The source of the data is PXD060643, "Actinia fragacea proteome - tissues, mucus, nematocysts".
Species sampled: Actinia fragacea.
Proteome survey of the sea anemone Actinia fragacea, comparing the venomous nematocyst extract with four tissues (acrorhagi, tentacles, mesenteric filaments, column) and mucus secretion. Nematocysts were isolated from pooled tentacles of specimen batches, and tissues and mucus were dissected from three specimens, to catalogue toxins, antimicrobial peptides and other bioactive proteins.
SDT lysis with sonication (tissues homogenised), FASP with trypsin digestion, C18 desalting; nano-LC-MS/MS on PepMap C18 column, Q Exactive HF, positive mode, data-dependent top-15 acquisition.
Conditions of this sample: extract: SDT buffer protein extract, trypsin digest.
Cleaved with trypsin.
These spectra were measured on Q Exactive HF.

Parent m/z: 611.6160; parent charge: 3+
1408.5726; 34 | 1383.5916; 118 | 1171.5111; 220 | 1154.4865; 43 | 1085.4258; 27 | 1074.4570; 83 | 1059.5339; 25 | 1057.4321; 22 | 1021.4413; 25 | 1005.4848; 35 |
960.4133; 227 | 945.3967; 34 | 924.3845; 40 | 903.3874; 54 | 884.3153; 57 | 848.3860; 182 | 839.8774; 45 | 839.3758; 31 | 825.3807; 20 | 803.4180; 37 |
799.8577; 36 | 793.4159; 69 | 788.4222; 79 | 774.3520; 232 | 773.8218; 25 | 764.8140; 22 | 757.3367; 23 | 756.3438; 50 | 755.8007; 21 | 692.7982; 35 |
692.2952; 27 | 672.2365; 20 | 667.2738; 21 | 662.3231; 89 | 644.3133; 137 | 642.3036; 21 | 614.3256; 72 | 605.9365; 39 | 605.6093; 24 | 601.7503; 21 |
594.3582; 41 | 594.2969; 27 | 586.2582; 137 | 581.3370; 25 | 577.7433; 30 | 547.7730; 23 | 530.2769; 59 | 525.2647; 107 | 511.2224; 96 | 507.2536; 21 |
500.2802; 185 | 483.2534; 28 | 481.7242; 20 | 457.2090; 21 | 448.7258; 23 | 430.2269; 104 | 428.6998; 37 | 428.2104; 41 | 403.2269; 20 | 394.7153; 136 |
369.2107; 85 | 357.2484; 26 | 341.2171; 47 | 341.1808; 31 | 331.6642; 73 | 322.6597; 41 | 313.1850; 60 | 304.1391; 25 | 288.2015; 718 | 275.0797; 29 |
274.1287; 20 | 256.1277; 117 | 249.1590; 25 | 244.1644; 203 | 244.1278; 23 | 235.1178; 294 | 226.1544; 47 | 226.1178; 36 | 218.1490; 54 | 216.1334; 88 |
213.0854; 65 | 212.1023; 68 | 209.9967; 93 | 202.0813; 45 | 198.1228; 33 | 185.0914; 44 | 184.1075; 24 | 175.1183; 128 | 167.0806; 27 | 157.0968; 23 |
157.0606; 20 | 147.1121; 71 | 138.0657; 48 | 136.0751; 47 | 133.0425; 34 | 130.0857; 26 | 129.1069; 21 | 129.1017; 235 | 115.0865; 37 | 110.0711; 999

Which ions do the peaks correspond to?
- y1, 175.1183
- y2, 288.2015
- y3, 403.2269
- y4, 500.2802
- y5, 614.3256
- y6, 774.3520
- y7, 903.3874
- y8, 960.4133
- y9, 1074.4570
- y10, 1171.5111
- y10^2, 586.2582
- y12, 1383.5916
- y12^2, 692.2952
- y13^2, 756.3438
- y14^2, 799.8577
- y15^2, 848.3860
- b2, 235.1178
- b6, 662.3231
- b6^2, 331.6642
- b12^2, 667.2738
- y4-NH3, 483.2534
- y9-NH3, 1057.4321
- y10-NH3, 1154.4865
- y10-NH3^2, 577.7433
- y15-H2O^2, 839.3758
- y15-NH3^2, 839.8774
- b3-H2O, 304.1391
- b6-H2O, 644.3133
- b6-H2O^2, 322.6597
- b8-H2O^2, 428.2104
- b8-NH3^2, 428.6998
- b9-NH3^2, 457.2090
- b11-NH3^2, 601.7503
- prec-H2O^3, 605.6093
- prec-NH3^3, 605.9365
- internal PS-CO, 157.0968
- internal PS-H2O, 167.0806
- internal PN-CO, 184.1075
- internal PS, 185.0914
- internal SK-H2O, 198.1228
- internal PN, 212.1023
- internal PD, 213.0854
- internal SK, 216.1334
- internal KP, 226.1544
- internal C[Carbamidomethyl]N, 275.0797
- internal PSK, 313.1850
- internal KPD, 341.1808
- internal PSKPD, 525.2647
- internal PNGEC[Carbamidomethyl]N, 672.2365
- immonium H, 110.0711
- immonium C(cam), 133.0425
- y12^2 isotope, 692.7982

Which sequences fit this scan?
HPSKPDPNGEC[Carbamidomethyl]NPDLR
Conf.: very strong, 99%